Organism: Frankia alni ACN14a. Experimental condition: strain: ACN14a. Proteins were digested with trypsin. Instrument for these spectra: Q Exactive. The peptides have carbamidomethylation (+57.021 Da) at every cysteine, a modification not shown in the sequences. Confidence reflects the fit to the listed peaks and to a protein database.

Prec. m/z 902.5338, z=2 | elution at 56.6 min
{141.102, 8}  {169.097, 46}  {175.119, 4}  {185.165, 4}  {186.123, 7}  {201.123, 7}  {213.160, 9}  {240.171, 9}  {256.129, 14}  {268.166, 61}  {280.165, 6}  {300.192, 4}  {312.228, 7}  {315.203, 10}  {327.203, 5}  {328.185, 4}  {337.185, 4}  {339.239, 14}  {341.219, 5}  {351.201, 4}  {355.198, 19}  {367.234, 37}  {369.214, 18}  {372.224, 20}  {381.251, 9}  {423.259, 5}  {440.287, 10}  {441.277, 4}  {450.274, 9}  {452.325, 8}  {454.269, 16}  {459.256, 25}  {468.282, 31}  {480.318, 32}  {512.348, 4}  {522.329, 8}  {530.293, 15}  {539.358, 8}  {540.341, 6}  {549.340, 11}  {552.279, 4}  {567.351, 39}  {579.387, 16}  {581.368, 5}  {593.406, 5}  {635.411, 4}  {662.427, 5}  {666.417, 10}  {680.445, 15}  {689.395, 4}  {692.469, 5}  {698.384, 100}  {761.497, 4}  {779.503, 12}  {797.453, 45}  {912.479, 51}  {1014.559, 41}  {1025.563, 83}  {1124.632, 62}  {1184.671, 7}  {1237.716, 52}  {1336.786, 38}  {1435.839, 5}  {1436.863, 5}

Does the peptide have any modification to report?
Nope.

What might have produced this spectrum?
LSPAVVLVIDVPAASGPAK
Certainty: very high, 99%

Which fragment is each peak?
315.203 = y3; 372.224 = y4; 459.256 = y5; 530.293 = y6; 698.384 = y8; 797.453 = y9; 912.479 = y10; 1025.563 = y11; 1124.632 = y12; 1237.716 = y13; 1336.786 = y14; 201.123 = b2; 369.214 = b4; 468.282 = b5; 567.351 = b6; 779.503 = b8; 355.198 = y4-NH3; 280.165 = b3-H2O; 351.201 = b4-H2O; 450.274 = b5-H2O; 549.340 = b6-H2O; 662.427 = b7-H2O; 761.497 = b8-H2O; 341.219 = a4; 440.287 = a5; 539.358 = a6; 141.102 = internal PA-CO; 169.097 = internal PA; 185.165 = internal VL-CO; 213.160 = internal VL; 256.129 = internal SPA; 268.166 = internal PAV; 312.228 = internal VVL; 328.185 = internal VID; 367.234 = internal PAVV; 480.318 = internal PAVVL; 579.387 = internal PAVVLV

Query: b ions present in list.
b2, b4, b5, b6 and b8.

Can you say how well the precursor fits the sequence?
m/z (calc) = 902.5326; error = +1.4 ppm.

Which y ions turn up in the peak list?
y3, y4, y5, y6, y8, y9, y10, y11, y12, y13 and y14.

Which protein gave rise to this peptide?
Amino acid ABC transporter (FRAAL3532, Q0RJY5), residues 199 to 217.